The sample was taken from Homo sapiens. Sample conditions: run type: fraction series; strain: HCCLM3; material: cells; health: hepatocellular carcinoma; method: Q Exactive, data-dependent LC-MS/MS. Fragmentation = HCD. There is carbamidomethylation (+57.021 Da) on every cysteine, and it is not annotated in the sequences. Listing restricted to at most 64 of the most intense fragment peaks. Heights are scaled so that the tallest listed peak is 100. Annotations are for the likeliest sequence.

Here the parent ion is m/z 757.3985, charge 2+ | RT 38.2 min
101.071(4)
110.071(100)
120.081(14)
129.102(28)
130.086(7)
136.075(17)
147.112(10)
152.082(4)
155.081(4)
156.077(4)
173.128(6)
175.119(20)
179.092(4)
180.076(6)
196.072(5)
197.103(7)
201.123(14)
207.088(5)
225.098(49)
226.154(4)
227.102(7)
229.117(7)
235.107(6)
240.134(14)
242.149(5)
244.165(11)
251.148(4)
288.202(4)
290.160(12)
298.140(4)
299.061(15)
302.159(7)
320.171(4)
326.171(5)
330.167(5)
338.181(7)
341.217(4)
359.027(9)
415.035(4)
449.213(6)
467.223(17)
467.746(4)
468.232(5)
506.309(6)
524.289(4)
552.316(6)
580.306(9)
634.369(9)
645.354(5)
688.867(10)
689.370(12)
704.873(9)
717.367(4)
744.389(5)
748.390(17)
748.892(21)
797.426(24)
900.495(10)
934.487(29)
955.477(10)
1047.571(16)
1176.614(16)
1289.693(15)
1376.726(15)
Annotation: 101.071 (imm Q); 110.071 (imm H); 120.081 (imm F); 136.075 (imm Y); 173.128 (internal SL-CO); 175.119 (y1); 197.103 (a2); 201.123 (internal SL); 207.088 (b2-H2O); 225.098 (b2); 251.148 (internal LH); 288.202 (y2); 320.171 (b3-H2O); 330.167 (internal SLE); 338.181 (b3); 449.213 (b4-H2O); 467.223 (b4); 467.746 (y7^2); 506.309 (y4); 524.289 (y8^2); 552.316 (a5); 580.306 (b5); 634.369 (y5); 645.354 (y10^2); 688.867 (y11^2); 689.370 (a6); 717.367 (b6); 748.390 (precursor-H2O^2); 748.892 (precursor-H2O^2 M+1); 797.426 (y6); 934.487 (y7); 1047.571 (y8); 1176.614 (y9); 1289.693 (y10); 1376.726 (y11)
Best match: HSLELHYQAFLR, 99%
Mods: none
Molecular formula: C70H104N20O18
Theoretical neutral mass: 1512.7837 Da
Precursor mass error: -0.9 ppm
Cleavages seen: 10 of 11
From protein: Plectin (PLEC, Q15149)
Observed mass: 1512.782 Da
Residues whose order the peaks leave open: A9-F10